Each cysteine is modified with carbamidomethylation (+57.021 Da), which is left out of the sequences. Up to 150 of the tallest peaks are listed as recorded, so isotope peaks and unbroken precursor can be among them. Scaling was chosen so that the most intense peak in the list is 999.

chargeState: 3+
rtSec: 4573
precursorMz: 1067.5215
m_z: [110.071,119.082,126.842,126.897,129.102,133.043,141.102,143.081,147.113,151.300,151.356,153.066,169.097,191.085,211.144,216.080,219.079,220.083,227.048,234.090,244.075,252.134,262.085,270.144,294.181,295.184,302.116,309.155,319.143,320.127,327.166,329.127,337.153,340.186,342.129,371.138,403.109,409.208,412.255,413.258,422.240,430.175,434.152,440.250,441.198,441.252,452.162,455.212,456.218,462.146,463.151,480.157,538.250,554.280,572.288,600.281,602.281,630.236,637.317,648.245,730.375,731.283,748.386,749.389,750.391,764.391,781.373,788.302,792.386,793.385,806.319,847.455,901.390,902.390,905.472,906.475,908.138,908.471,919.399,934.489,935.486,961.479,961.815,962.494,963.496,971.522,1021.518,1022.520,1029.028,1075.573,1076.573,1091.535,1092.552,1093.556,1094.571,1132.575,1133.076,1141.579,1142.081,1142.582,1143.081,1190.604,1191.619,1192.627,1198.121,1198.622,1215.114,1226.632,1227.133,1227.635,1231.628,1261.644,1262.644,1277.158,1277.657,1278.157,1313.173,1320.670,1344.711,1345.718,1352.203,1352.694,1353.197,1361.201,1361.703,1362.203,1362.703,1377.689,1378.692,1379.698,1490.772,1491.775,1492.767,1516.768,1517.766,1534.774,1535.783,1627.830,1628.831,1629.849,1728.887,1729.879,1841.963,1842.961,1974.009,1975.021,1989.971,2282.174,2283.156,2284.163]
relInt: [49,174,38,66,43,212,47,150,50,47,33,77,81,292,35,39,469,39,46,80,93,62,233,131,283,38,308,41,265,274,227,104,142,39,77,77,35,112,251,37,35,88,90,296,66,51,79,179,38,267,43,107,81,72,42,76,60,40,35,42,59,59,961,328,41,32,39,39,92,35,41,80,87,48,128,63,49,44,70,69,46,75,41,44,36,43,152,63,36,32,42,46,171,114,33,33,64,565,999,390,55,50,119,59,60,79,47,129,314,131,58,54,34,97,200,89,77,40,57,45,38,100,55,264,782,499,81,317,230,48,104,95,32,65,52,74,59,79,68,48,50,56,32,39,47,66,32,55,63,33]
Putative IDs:
  SMTCPATGIPEDVLTHIGEVASSVPLEDFK - high, 99%
Modified residues: only the fixed ones | Elemental formula: C139H222N34O48S2 | Precursor error: +0.3 ppm | Share of listed intensity explained: 79% | Cleavages seen: 23 of 29 | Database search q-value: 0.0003 | Observed mass: 3199.543 Da | Residues whose order the peaks leave open: S1-M2, P5-A6, P10-V13, P25-L26
Matched peaks: immonium H 110.071, y1-H2O 129.102, immonium C(cam) 133.043, internal PA-CO 141.102, y1 147.113, internal PA 169.097, a2 191.085, internal IP 211.144, b2 219.079, b2 iso1 220.083, internal TC-CO 234.090, internal TC-H2O 244.075, internal PAT-H2O 252.134, internal TC 262.085, internal PAT 270.144, y2 294.181, y2 iso1 295.184, b3-H2O 302.116, b3 320.127, internal PATG 327.166, internal CPA 329.127, internal IPE 340.186, internal PED 342.129, y3 409.208, internal TCPA 430.175, internal PATGI 440.250, internal PEDV 441.198, internal PATGI iso1 441.252, a4 452.162, internal IPED 455.212, internal IPED iso1 456.218, b4-H2O 462.146, b4-H2O iso1 463.151, b4 480.157, y4 538.250, internal PEDVL 554.280, internal PLEDF 602.281, b6-H2O 630.236, b6 648.245, y6-H2O 730.375, b7-H2O 731.283, y6 748.386, y6 iso1 749.389, y6 iso2 750.391, b8-H2O 788.302, b8 806.319, y7 847.455, b9-H2O 901.390, b9-H2O iso1 902.390, b9 919.399, y8 934.489, y8 iso1 935.486, y9 1021.518, y9 iso1 1022.520, y10 1092.552, y10 iso1 1093.556, y21-H2O^2 1132.575, y21-NH3^2 1133.076, y21^2 1141.579, y21^2 iso1 1142.081, y21^2 iso2 1142.582, y21^2 iso3 1143.081, y11 1191.619, y11 iso1 1192.627, y22^2 1198.121, y22^2 iso1 1198.622, y23^2 1226.632, y23^2 iso1 1227.133, y23^2 iso2 1227.635, y24^2 1277.158, y24^2 iso1 1277.657, y24^2 iso2 1278.157, y12 1320.670, y26-H2O^2 1352.203, y26-NH3^2 1352.694, y26-NH3^2 iso1 1353.197, y26^2 1361.201, y26^2 iso1 1361.703, y26^2 iso2 1362.203, y26^2 iso3 1362.703, y13 1377.689, y13 iso1 1378.692, y13 iso2 1379.698, y14 1490.772, y14 iso1 1491.775, y14 iso2 1492.767, y15 1627.830, y15 iso1 1628.831, y16 1728.887, y16 iso1 1729.879, y17 1841.963, y17 iso1 1842.961

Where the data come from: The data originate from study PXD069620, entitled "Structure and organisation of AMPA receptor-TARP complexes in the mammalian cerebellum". This sample is of Sus scrofa domesticus origin. Peptides were generated by digestion with trypsin. Acquired on Q Exactive Plus with HCD.